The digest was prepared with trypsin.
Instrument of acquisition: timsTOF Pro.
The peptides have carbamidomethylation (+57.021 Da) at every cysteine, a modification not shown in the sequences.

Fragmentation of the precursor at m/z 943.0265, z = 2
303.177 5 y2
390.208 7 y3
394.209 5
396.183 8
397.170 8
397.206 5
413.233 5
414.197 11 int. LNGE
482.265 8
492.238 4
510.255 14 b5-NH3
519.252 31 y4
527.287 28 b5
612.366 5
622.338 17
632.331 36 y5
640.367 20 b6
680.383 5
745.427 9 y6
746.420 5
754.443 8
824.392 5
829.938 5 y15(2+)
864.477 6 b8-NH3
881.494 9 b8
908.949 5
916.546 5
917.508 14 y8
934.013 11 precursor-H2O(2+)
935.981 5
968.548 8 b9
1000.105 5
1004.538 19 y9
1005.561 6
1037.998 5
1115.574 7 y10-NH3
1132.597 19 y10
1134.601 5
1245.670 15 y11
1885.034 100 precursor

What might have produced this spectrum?
ILNGEILQSTAIIESQR (secure, 99%)

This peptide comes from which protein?
Response regulator receiver protein (Fjoh_2083, A5FI58), residues 135 to 151.

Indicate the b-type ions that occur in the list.
b5, b6, b8 and b9.

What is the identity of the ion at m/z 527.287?
Peak m/z 527.287 -> b5: the first 5 residues (ILNGE), charge 1+.

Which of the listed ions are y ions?
y2, y3, y4, y5, y6, y8, y9, y10, y11 and y15.